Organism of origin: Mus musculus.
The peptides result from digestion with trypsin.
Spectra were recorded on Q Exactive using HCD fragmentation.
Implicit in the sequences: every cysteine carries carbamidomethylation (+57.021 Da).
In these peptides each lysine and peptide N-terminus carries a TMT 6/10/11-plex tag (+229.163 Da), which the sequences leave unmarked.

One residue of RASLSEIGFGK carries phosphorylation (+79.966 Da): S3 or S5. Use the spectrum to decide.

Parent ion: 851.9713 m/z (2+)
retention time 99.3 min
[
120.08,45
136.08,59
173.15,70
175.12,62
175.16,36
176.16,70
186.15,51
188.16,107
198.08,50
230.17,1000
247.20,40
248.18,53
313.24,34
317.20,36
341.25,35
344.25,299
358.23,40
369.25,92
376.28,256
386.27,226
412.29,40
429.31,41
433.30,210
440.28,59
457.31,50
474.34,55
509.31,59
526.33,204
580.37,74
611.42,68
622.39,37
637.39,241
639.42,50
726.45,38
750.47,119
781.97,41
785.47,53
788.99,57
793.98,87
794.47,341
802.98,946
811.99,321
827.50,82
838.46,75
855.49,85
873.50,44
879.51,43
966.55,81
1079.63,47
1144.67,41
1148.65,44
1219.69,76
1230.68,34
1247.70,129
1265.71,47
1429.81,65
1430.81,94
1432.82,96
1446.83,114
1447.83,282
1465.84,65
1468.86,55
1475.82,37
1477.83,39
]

Modification at S3 explains y7 at 966.55 and y8 at 1079.63; modification at S5 does not. Site assignment: S3 (RAS(+79.97)LSEIGFGK).

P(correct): 0.99
Peak annotations: 120.08 = immonium F, 230.17 = cleaved tag, 376.28 = y1, 386.27 = b1, 429.31 = a2, 433.30 = y2, 440.28 = b2-NH3, 457.31 = b2, 526.33 = b3-H3PO4, 580.37 = y3, 637.39 = y4, 639.42 = b4-H3PO4, 726.45 = b5-H3PO4, 750.47 = y5, 802.98 = precursor-H3PO4^2, 855.49 = b6-H3PO4, 879.51 = y6, 966.55 = y7, 1079.63 = y8, 1148.65 = y9-H3PO4, 1219.69 = y10-H3PO4